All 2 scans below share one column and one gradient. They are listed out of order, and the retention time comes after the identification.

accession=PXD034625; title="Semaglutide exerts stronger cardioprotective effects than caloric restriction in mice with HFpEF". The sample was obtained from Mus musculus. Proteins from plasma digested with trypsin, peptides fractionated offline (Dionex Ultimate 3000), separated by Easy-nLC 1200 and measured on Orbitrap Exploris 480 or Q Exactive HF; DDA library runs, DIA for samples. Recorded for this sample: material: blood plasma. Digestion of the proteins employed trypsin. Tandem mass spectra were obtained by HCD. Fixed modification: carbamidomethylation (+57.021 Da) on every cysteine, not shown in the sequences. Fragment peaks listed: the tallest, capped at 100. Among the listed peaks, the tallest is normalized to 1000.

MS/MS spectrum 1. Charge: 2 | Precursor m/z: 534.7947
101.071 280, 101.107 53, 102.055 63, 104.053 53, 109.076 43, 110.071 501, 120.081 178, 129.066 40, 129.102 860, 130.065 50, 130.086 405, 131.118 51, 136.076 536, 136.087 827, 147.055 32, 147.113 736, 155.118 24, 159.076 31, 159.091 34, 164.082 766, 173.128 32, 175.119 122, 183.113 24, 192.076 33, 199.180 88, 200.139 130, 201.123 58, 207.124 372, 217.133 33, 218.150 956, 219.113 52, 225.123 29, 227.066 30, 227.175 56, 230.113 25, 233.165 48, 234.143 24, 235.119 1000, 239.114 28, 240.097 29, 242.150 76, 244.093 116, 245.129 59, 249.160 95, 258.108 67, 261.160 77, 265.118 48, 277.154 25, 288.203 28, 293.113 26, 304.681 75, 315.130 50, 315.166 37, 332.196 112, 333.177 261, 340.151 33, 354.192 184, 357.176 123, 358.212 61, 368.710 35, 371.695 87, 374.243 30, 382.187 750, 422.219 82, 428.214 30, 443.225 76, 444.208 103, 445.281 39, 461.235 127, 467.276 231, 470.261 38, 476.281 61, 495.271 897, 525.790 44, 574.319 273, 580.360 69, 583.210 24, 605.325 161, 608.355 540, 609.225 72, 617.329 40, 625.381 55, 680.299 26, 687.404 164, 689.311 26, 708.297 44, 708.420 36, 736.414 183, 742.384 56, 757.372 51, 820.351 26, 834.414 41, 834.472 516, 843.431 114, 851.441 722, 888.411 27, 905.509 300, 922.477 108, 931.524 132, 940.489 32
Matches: {"[+26.0157]-HAFILQDAK": 0.90}
Peak annotations: 101.071 (Q immonium); 101.107 (K immonium); 110.071 (H immonium); 120.081 (F immonium); 129.102 (y1-H2O); 130.086 (y1-NH3); 136.087 (a1); 147.113 (y1); 164.082 (b1); 199.180 (IL-CO internal); 200.139 (y2-H2O); 201.123 (y2-NH3); 207.124 (a2); 218.150 (y2); 219.113 (AF internal); 227.175 (IL internal); 233.165 (FI-CO internal); 235.119 (b2); 242.150 (LQ internal); 244.093 (QD internal); 261.160 (FI internal); 304.681 (b5(2+)); 315.130 (QDA internal); 315.166 (y3-H2O); 332.196 (AFI internal); 333.177 (y3); 354.192 (a3); 357.176 (LQD internal); 368.710 (b6(2+)); 374.243 (FIL internal); 382.187 (b3); 428.214 (LQDA internal); 443.225 (y4-H2O); 444.208 (y4-NH3); 445.281 (AFIL internal); 461.235 (y4); 467.276 (a4); 470.261 (ILQD internal); 495.271 (b4); 525.790 (precursor-H2O(2+)); 574.319 (y5); 580.360 (a5); 608.355 (b5); 687.404 (y6); 708.420 (a6); 736.414 (b6); 834.414 (b7-NH3); 834.472 (y7); 851.441 (b7); 905.509 (y8); 922.477 (b8)
RT (min): 34.1

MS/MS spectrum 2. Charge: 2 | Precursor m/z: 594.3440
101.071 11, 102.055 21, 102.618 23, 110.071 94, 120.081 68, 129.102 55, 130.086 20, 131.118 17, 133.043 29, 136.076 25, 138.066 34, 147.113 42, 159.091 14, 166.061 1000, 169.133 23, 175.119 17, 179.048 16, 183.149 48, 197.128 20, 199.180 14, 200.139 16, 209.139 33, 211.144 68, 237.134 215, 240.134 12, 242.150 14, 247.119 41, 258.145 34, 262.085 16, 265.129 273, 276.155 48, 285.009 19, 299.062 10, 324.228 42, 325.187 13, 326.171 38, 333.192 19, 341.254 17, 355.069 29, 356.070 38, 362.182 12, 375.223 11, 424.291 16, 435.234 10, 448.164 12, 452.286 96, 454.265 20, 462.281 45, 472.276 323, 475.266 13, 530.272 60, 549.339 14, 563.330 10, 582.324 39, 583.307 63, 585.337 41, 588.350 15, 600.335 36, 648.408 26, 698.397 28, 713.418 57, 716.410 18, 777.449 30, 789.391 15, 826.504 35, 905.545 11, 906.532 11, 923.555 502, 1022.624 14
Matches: {"[+27.9949]-HVPLIQPVEK": 0.90}
Peak annotations: 101.071 (Q immonium); 102.055 (E immonium); 110.071 (H immonium); 129.102 (y1-H2O); 130.086 (y1-NH3); 138.066 (a1); 147.113 (y1); 166.061 (b1); 169.133 (VP-CO internal); 183.149 (PL-CO internal); 197.128 (VP internal); 211.144 (PL internal); 237.134 (a2); 242.150 (IQ internal); 247.119 (b2-H2O); 258.145 (y2-H2O); 265.129 (b2); 276.155 (y2); 324.228 (PLI internal); 325.187 (QPV internal); 326.171 (PVE internal); 362.182 (b3); 375.223 (y3); 452.286 (PLIQ internal); 454.265 (y4-H2O); 462.281 (y8(2+)); 472.276 (y4); 475.266 (b4); 549.339 (PLIQP internal); 582.324 (y5-H2O); 583.307 (y5-NH3); 585.337 (precursor-H2O(2+)); 588.350 (b5); 600.335 (y5); 648.408 (PLIQPV internal); 698.397 (b6-H2O); 713.418 (y6); 716.410 (b6); 826.504 (y7); 905.545 (y8-H2O); 906.532 (y8-NH3); 923.555 (y8); 1022.624 (y9)
RT (min): 35.5